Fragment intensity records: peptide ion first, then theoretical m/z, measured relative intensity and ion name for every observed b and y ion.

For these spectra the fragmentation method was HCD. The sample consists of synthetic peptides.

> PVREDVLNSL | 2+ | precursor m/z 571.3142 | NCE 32
mass_to_charge=132.102 i=16 annotation=y1, mass_to_charge=197.128 i=4 annotation=b2, mass_to_charge=219.134 i=45 annotation=y2, mass_to_charge=299.153 i=27 annotation=b5 2+
mass_to_charge=333.177 i=8 annotation=y3, mass_to_charge=348.687 i=15 annotation=b6 2+, mass_to_charge=353.230 i=4 annotation=b3, mass_to_charge=405.229 i=9 annotation=b7 2+
mass_to_charge=462.251 i=20 annotation=b8 2+, mass_to_charge=505.767 i=13 annotation=b9 2+, mass_to_charge=597.299 i=60 annotation=b5, mass_to_charge=696.367 i=100 annotation=b6
mass_to_charge=809.452 i=97 annotation=b7, mass_to_charge=923.495 i=72 annotation=b8, mass_to_charge=945.500 i=4 annotation=y8, mass_to_charge=1010.527 i=11 annotation=b9

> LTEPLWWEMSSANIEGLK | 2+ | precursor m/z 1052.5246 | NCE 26
mass_to_charge=147.113 i=6 annotation=y1, mass_to_charge=215.139 i=6 annotation=b2, mass_to_charge=260.197 i=2 annotation=y2, mass_to_charge=317.218 i=15 annotation=y3
mass_to_charge=344.182 i=6 annotation=b3, mass_to_charge=441.234 i=8 annotation=b4, mass_to_charge=446.261 i=15 annotation=y4, mass_to_charge=554.318 i=18 annotation=b5
mass_to_charge=559.345 i=6 annotation=y5, mass_to_charge=673.388 i=12 annotation=y6, mass_to_charge=740.398 i=35 annotation=b6, mass_to_charge=744.425 i=11 annotation=y7
mass_to_charge=775.869 i=6 annotation=y13 2+, mass_to_charge=831.457 i=20 annotation=y8, mass_to_charge=880.937 i=100 annotation=y15 2+, mass_to_charge=918.489 i=31 annotation=y9
mass_to_charge=926.477 i=15 annotation=b7, mass_to_charge=945.459 i=15 annotation=y16 2+, mass_to_charge=1049.530 i=30 annotation=y10, mass_to_charge=1055.520 i=6 annotation=b8
mass_to_charge=1178.572 i=44 annotation=y11, mass_to_charge=1186.560 i=4 annotation=b9, mass_to_charge=1273.592 i=1 annotation=b10, mass_to_charge=1364.651 i=55 annotation=y12
mass_to_charge=1550.731 i=13 annotation=y13, mass_to_charge=1663.815 i=1 annotation=y14, mass_to_charge=1760.868 i=4 annotation=y15

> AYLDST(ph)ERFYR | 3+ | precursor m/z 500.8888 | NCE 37
mass_to_charge=175.119 i=100 annotation=y1, mass_to_charge=235.108 i=72 annotation=b2, mass_to_charge=243.129 i=50 annotation=y3 2+, mass_to_charge=321.180 i=71 annotation=y4 2+
mass_to_charge=338.182 i=22 annotation=y2, mass_to_charge=385.701 i=79 annotation=y5 2+, mass_to_charge=485.251 i=45 annotation=y3, mass_to_charge=633.779 i=16 annotation=y9 2+
mass_to_charge=641.352 i=17 annotation=y4

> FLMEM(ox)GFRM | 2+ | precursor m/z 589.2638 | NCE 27
mass_to_charge=150.058 i=31 annotation=y1, mass_to_charge=261.160 i=46 annotation=b2, mass_to_charge=306.159 i=6 annotation=y2, mass_to_charge=392.200 i=3 annotation=b3
mass_to_charge=393.667 i=2 annotation=y6 2+, mass_to_charge=453.228 i=2 annotation=y3, mass_to_charge=459.188 i=24 annotation=y7 2+, mass_to_charge=510.249 i=15 annotation=y4
mass_to_charge=514.738 i=5 annotation=b8 2+, mass_to_charge=515.730 i=9 annotation=y8 2+, mass_to_charge=521.243 i=3 annotation=b4, mass_to_charge=657.285 i=19 annotation=y5
mass_to_charge=668.278 i=2 annotation=b5, mass_to_charge=786.327 i=40 annotation=y6, mass_to_charge=917.368 i=100 annotation=y7, mass_to_charge=1030.452 i=11 annotation=y8